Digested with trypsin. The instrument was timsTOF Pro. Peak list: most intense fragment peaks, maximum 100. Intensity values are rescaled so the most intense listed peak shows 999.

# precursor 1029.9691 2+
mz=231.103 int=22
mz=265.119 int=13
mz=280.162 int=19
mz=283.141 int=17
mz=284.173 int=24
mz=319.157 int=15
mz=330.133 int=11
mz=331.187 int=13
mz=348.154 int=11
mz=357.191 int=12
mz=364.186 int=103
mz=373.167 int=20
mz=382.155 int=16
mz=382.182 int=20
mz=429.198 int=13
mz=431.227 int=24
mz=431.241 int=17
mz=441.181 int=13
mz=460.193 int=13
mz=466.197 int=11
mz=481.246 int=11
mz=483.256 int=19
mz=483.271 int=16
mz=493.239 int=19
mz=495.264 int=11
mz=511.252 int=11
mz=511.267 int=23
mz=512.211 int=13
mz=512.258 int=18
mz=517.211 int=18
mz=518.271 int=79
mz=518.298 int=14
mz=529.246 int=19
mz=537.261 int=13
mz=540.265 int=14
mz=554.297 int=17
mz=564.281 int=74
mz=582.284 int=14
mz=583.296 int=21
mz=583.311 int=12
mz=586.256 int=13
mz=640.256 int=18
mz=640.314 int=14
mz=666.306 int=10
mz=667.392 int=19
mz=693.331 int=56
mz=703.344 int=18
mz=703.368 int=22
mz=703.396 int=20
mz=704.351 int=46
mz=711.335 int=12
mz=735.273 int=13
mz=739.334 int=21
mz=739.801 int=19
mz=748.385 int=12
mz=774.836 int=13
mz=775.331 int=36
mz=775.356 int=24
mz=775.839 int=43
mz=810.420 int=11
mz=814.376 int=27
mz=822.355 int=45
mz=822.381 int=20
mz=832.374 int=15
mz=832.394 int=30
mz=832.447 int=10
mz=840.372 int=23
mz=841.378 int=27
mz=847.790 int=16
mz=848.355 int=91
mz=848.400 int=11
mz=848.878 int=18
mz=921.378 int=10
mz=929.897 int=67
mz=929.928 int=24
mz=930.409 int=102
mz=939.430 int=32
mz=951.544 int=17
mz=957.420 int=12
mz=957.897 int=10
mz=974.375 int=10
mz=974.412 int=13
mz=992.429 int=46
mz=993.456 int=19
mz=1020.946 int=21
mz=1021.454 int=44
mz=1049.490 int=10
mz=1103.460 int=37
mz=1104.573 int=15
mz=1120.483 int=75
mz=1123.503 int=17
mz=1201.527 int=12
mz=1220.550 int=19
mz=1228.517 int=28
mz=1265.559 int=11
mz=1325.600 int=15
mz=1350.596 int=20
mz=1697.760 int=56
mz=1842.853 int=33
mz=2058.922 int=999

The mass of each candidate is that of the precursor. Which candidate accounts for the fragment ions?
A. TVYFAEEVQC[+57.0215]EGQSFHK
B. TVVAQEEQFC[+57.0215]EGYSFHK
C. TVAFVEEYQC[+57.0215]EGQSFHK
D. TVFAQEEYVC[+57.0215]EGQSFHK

A - TVYFAEEVQC[+57.0215]EGQSFHK. Match counts for b and y ions: 16 for A, 4 for B, 10 for C and 7 for D.

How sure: 99%
Ion assignments:
m/z 284.173: y_2
m/z 431.241: y_3
m/z 518.271: y_4
m/z 703.344: y_6
m/z 832.394: y_7
m/z 992.429: y_8
m/z 1120.483: y_9
m/z 739.334: y_12++
m/z 774.836: y_13++
m/z 929.897: y_15++
m/z 364.186: b_3
m/z 511.252: b_4
m/z 582.284: b_5
m/z 711.335: b_6
m/z 840.372: b_7
m/z 939.430: b_8
m/z 814.376: y_7-H2O
m/z 974.412: y_8-H2O
m/z 1103.460: y_9-NH3
m/z 1201.527: y_10-H2O
m/z 921.378: y_15-NH3++
m/z 493.239: b_4-H2O
m/z 564.281: b_5-H2O
m/z 693.331: b_6-H2O
m/z 822.355: b_7-H2O
m/z 1049.490: b_9-H2O
m/z 483.256: a_4
m/z 554.297: a_5
m/z 1020.946: precursor-H2O++
m/z 1021.454: precursor-NH3++
m/z 2058.922: precursor
m/z 348.154: FAE internal
m/z 429.198: AEEV internal
m/z 481.246: VYFA internal